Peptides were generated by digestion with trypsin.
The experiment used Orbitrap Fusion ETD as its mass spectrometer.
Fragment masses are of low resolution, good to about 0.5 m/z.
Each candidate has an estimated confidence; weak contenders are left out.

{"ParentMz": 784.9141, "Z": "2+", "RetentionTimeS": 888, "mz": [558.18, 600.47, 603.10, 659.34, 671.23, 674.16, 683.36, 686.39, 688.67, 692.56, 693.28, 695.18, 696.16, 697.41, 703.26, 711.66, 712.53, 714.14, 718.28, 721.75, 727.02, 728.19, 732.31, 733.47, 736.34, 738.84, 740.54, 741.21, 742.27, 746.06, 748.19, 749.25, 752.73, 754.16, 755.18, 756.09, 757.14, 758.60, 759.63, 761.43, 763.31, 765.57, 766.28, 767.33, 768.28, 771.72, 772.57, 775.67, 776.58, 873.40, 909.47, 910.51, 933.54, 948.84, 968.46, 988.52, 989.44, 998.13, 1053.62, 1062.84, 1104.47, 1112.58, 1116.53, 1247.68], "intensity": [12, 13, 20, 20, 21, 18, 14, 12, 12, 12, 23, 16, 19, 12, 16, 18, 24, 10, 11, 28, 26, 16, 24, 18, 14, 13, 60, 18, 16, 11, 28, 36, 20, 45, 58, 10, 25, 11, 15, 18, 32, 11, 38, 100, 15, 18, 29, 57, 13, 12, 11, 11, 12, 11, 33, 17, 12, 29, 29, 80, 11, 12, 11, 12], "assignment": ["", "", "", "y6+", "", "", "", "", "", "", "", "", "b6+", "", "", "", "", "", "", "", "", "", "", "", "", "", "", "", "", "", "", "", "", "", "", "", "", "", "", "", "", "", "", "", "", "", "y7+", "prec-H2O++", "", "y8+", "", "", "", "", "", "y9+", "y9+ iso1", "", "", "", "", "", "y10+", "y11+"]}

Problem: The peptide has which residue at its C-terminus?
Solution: Lysine [K].

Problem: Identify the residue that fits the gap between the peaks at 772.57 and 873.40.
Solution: Delta = 100.83; match: threonine (T) (residue mass 101.05).

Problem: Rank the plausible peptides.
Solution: LAHMKDTLGQAQQK
Probability: 99%

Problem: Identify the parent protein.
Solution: Calcium-binding and coiled-coil domain-containing protein 1 (Calcoco1, Q8CGU1), residues 321 to 334.

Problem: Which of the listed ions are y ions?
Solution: y6, y7, y8, y9, y10 and y11.

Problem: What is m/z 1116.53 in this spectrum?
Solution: The m/z 1116.53 peak is y10+, meaning the last 10 residues (KDTLGQAQQK), charge 1+.